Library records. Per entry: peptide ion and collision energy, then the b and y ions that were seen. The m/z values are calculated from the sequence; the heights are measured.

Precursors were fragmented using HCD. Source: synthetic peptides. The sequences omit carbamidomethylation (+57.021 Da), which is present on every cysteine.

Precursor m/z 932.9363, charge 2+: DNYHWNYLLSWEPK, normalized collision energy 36
1335.673 | 60 "y10"; 1219.553 | 50 "b9"; 1149.594 | 20 "y9"; 1106.469 | 160 "b8"; 1035.551 | 20 "y8"
993.385 | 270 "b7"; 872.488 | 20 "y7"; 830.322 | 190 "b6"; 759.404 | 80 "y6"; 716.279 | 160 "b5"
646.320 | 130 "y5"; 559.287 | 60 "y4"; 530.199 | 410 "b4"; 497.196 | 10 "b7^2"; 393.140 | 20 "b3"
373.208 | 20 "y3"; 244.166 | 999 "y2"; 230.077 | 190 "b2"; 147.113 | 210 "y1"

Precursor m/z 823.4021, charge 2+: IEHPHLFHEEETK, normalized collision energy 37
1266.611 | 649 "y10"; 1169.559 | 220 "y9"; 1032.500 | 320 "y8"; 919.416 | 380 "y7"; 874.457 | 100 "b7"
772.347 | 370 "y6"; 727.389 | 120 "b6"; 635.288 | 270 "y5"; 633.809 | 170 "y10^2"; 614.305 | 150 "b5"
585.283 | 100 "y9^2"; 506.246 | 250 "y4"; 380.193 | 999 "b3"; 248.160 | 380 "y2"; 147.113 | 320 "y1"

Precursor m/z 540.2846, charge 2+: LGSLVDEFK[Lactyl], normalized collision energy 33
966.478 | 999 "y8"; 909.456 | 424 "y7"; 822.424 | 274 "y6"; 709.340 | 804 "y5"; 610.272 | 569 "y4"
495.245 | 213 "y3"; 371.229 | 52 "b4"; 258.145 | 399 "b3"; 171.113 | 459 "b2"